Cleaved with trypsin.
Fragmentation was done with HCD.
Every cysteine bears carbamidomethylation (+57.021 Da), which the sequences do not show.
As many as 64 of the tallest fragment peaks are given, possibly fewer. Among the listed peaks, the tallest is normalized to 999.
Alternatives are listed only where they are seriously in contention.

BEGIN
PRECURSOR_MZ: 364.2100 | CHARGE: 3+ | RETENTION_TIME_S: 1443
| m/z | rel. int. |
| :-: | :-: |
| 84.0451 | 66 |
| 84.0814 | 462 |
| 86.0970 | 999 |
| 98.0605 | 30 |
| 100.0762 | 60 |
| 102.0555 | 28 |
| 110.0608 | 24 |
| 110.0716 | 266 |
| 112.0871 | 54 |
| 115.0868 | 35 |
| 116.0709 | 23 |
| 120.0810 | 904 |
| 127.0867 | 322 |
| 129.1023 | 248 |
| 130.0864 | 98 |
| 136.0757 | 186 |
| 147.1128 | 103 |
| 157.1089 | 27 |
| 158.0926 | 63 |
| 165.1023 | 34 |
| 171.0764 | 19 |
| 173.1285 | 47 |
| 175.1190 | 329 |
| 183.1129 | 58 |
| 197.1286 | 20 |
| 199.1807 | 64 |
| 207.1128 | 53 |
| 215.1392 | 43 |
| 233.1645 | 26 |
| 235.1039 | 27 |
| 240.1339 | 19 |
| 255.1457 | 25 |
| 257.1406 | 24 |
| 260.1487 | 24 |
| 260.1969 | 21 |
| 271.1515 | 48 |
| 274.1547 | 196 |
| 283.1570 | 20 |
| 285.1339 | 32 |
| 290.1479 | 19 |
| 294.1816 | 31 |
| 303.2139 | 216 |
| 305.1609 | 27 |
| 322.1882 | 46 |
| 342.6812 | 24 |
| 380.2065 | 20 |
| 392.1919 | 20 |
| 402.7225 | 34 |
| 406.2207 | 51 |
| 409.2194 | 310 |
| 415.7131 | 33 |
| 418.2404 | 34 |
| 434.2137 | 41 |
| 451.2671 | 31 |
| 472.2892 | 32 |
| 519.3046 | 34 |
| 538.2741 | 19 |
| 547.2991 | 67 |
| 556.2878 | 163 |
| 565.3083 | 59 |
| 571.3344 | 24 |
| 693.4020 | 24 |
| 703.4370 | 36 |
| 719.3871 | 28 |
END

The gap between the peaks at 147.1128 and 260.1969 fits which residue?
With a residue mass of 113.0841, leucine or isoleucine (L/I) matches the gap of 113.0841.

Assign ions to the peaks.
y1 147.1128, y2 260.1969, b2 271.1515, b3 434.2137, b4 547.2991, b4++ 274.1547, b5++ 342.6812, y1-H2O 129.1023, y1-NH3 130.0864, a3 406.2207, a4 519.3046, int. HF-CO 257.1406, int. HF 285.1339, Imm-K-NH3 84.0814, Imm-L/I 86.0970, Imm-H 110.0716, Imm-R-NH3 112.0871, Imm-F 120.0810, Imm-Y 136.0757

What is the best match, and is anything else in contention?
RNYLHFIK
Match confidence: almost certain